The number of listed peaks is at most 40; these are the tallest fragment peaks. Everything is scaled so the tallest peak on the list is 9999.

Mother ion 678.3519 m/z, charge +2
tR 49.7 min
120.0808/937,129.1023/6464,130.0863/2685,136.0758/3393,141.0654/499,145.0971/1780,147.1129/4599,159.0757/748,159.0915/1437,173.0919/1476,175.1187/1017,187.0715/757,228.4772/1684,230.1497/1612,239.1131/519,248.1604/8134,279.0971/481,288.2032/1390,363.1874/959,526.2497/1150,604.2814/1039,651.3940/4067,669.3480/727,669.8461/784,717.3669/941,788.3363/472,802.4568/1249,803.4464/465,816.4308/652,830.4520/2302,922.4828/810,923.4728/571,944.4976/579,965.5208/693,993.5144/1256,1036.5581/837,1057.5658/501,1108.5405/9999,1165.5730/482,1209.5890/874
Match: GENFRLIYDTK
Est. probability: 0.99
Formula: C61H94N16O19; Monoisotopic mass: 1354.6881 Da; Precursor mass error: +0.8 ppm; Intensity explained: 73%; Bond coverage: 7 of 10; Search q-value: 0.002; Source protein: Small ribosomal subunit protein eS4, X isoform (RPS4X, P62701); Residues: 96-106; Observed mass: 1354.689 Da; Peptide ends: one end was not made by the enzyme
Matched peaks: 120.0808 = immonium F; 129.1023 = y1-H2O; 130.0863 = y1-NH3; 136.0758 = immonium Y; 147.1129 = y1; 159.0757 = a2; 187.0715 = b2; 230.1497 = y2-H2O; 248.1604 = y2; 279.0971 = YD internal; 363.1874 = y3; 526.2497 = y4; 604.2814 = b5; 669.3480 = precursor-H2O++; 669.8461 = precursor-H2O++ M+1; 717.3669 = b6; 802.4568 = a7; 830.4520 = b7; 965.5208 = a8; 993.5144 = b8; 1108.5405 = b9; 1209.5890 = b10

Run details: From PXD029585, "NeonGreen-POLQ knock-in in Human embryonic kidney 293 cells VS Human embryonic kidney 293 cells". The sample was taken from Homo sapiens. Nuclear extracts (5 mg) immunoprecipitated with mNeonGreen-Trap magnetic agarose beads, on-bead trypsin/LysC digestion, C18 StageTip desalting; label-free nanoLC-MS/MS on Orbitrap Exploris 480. Recorded for this sample: strain: HEK-293T; material: nuclear extract; extract: mNeonGreen-Trap immunoprecipitation. Cleavage enzyme: trypsin. Spectra were recorded on Orbitrap Exploris 480 using HCD fragmentation.